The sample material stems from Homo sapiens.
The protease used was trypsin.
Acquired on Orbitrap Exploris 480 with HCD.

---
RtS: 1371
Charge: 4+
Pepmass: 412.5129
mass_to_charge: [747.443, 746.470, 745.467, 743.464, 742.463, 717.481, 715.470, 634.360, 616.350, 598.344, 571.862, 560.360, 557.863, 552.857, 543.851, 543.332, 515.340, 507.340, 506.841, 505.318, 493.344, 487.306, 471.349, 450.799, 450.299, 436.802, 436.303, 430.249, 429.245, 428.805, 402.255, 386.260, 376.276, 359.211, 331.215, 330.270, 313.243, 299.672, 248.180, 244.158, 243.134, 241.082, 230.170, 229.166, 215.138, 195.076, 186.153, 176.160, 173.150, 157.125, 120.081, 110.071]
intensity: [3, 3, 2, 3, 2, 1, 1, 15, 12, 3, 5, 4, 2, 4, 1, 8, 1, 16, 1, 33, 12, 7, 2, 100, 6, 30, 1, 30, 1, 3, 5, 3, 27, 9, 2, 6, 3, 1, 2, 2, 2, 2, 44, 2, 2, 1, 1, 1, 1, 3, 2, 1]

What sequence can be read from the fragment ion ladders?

Since the precursor at m/z 412.5129 has charge 4+, its neutral mass is 1646.022 Da.

y ladder, starting at 19.018 for water plus a proton, read from the C-terminus:
y1 376.276: +357.258 = K(+229.16)
y2 505.318: +129.042 = E
y3 634.360: +129.042 = E
y4 747.443: +113.083 = L/I
From the last y ion to the intact peptide (MH+): 899.59 = an unassigned stretch

Here is the b series, read from the N-terminus and starting from a proton (1.007):
b1 359.211: +358.204 = E with the terminal +229.16
b2 430.249: +71.038 = A
b3 543.332: +113.083 = L/I

Given the precursor mass, the b ion at 543.332 and the y ion at 747.443 break bonds that are 357.26 apart: K(+229.16)

The peptide that matches is (+229.16)-EALK(+229.16)LEEK(+229.16), with a calculated mass of 1646.022 Da. Caveat: nothing in these steps tells L from I.

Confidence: 99%
Peak assignments:
- y1, 376.276
- y2, 505.318
- y3, 634.360
- y4, 747.443
- y5++, 552.857
- b1, 359.211
- b2, 430.249
- b3, 543.332
- b4++, 450.799
- b5++, 507.340
- b6++, 571.862
- y2-H2O, 487.306
- y2-H2O++, 244.158
- y3-H2O, 616.350
- y5-H2O++, 543.851
- a1, 331.215
- a2, 402.255
- a3, 515.340
- internal-LE-CO, 215.138
- internal-LE, 243.134
- internal-LK(+229.16), 471.349
- whole tag, 230.170